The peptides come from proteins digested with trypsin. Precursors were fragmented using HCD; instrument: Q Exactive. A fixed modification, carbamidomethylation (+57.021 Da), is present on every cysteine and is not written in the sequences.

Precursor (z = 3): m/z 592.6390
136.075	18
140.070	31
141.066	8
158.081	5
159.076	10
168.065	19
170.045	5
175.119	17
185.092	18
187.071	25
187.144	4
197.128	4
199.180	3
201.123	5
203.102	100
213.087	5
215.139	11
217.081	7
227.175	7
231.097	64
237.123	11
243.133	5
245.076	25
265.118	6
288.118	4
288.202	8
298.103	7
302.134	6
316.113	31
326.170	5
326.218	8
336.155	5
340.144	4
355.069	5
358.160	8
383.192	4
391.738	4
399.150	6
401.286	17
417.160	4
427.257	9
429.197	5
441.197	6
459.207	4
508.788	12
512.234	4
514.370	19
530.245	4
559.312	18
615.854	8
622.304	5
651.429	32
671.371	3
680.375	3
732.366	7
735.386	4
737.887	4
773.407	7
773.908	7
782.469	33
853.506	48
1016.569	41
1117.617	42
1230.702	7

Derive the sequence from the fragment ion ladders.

The precursor at m/z 592.6390 with charge 3+ has a neutral mass of 1774.895 Da.

y-ion ladder, read starting at the C-terminus, from H2O plus a proton (19.018):
y1 175.119: +156.101 = R
y2 288.202: +113.083 = L/I
y3 401.286: +113.084 = L/I
y4 514.370: +113.084 = L/I
y5 651.429: +137.059 = H
y6 782.469: +131.040 = M
y7 853.506: +71.037 = A
y8 1016.569: +163.063 = Y
y9 1117.617: +101.048 = T
y10 1230.702: +113.085 = L/I
Taking the last y ion from MH+ leaves 545.20 = an unresolved gap

Take a proton (1.007) as the start and read the b series from the N-terminus:
b2 231.097: +230.090 = possibly E + T, or M + V (order not shown)
b3 302.134: +71.037 = A
b4 417.160: +115.026 = D

Joining the ladders at b 417.160 and y 1230.702: 129.05 = E

Result: [230.090]ADELTYAMHLLLR, incomplete where a mass is shown. L stands for leucine or isoleucine, which have the same mass.

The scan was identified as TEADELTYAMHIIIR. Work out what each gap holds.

TE weighs 230.090, for the gap of 230.090.
Whole peptide: calculated 1774.892 Da, measured 1774.895.

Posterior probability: 99%
Annotation:
  136.08 Imm-Y
  159.08 int. AD-CO
  175.12 y1
  187.07 int. AD
  187.14 int. LT-CO
  197.13 int. LT-H2O
  199.18 int. II-CO
  203.10 a2
  213.09 b2-H2O
  215.14 int. LT
  217.08 int. DE-CO
  227.18 int. II
  231.10 b2
  237.12 int. TY-CO
  243.13 int. EL
  245.08 int. DE
  265.12 int. TY
  288.20 y2
  298.10 int. EAD-H2O
  302.13 b3
  316.11 int. EAD
  326.22 y5^2+
  336.16 int. TYA
  340.14 int. AMH
  358.16 int. DEL
  391.74 y6^2+
  399.15 b4-H2O
  401.29 y3
  417.16 b4
  427.26 y7^2+
  429.20 int. ADEL
  459.21 int. DELT
  508.79 y8^2+
  514.37 y4
  559.31 y9^2+
  615.85 y10^2+
  651.43 y5
  671.37 y11-H2O^2+
  680.38 y11^2+
  737.89 y12^2+
  773.41 y13^2+
  773.91 y13^2+ isotope
  782.47 y6
  853.51 y7
  1016.57 y8
  1117.62 y9
  1230.70 y10